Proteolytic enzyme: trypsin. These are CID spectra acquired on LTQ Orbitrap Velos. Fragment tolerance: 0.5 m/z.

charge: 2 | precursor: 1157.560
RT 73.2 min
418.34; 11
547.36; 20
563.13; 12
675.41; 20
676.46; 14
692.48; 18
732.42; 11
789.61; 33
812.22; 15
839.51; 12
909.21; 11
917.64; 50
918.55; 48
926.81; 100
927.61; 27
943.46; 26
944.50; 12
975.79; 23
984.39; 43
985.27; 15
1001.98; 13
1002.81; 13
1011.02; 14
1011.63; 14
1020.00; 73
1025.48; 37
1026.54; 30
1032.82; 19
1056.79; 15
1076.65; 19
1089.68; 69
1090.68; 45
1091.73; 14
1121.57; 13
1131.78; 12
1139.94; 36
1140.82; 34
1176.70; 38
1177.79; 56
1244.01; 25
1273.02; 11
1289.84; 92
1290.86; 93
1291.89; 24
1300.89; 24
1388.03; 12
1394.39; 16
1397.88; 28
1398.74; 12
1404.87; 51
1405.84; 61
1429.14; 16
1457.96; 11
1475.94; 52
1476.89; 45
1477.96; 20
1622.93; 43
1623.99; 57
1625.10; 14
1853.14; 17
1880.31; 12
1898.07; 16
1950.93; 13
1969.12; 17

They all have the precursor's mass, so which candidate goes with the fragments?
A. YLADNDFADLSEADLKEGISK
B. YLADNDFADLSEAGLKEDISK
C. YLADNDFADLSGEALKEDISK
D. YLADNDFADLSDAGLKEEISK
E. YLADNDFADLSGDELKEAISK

E, i.e. YLADNDFADLSGDELKEAISK. The number of matched b and y ions is 12 for A, 13 for B, 14 for C, 12 for D and 18 for E.

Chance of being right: 99%
Annotation: 926.81 [y17^2]; 1290.86 [y12+i]; 1289.84 [y12]; 1089.68 [y10]; 1475.94 [y14]; 1404.87 [y13]; 917.64 [y8]; 1476.89 [y14+i]; 1090.68 [y10+i]; 984.39 [y18^2 or b18^2]; 1622.93 [y15]; 1176.70 [y11]; 1025.48 [b9]; 1026.54 [b9+i]; 675.41 [b6-17 or y6]; 547.36 [y5]; 692.48 [b6]; 812.22 [y15^2]; 1121.57 [b10-17]; 1950.93 [b18-17]; 839.51 [b7]; 418.34 [y4]